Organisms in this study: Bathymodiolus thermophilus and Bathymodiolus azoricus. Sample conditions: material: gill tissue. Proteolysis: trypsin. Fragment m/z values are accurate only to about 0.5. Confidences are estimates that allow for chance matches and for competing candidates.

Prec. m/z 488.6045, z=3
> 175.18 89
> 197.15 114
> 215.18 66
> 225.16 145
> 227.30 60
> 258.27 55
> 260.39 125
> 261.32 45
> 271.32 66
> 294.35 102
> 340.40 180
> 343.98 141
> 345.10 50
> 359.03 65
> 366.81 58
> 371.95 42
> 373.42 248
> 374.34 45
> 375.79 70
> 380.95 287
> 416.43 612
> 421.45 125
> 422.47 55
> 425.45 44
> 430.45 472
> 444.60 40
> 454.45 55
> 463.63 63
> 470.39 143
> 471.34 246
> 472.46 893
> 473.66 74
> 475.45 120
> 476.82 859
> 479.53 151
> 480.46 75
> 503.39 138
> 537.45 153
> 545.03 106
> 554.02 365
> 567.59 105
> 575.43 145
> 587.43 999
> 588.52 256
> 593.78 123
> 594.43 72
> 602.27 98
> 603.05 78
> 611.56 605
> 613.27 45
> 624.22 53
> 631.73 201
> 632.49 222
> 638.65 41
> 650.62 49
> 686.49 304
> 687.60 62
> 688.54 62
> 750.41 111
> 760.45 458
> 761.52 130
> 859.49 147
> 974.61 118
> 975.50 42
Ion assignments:
260.39 → y(2)
373.42 → y(3)
472.46 → y(4)
587.43 → y(5)
294.35 → y(5)^2
686.49 → y(6)
343.98 → y(6)^2
554.02 → y(9)^2
611.56 → y(10)^2
454.45 → y(4)-18
545.03 → y(9)-18^2
225.16 → b(2)-18
503.39 → b(4)-18
760.45 → b(6)-18
380.95 → b(6)-18^2
859.49 → b(7)-18
430.45 → b(7)-18^2
974.61 → b(8)-18
537.45 → b(9)-18^2
215.18 → a(2)
374.34 → y(3) M+1
473.66 → y(4) M+1
588.52 → y(5) M+1
687.60 → y(6) M+1
761.52 → b(6)-18 M+1
975.50 → b(8)-18 M+1
Likeliest peptide: EIDYKEVDVLLK - 99%
Modified residues: none; Mass error: -0.2 ppm; Precursor neutral mass: 1462.792 Da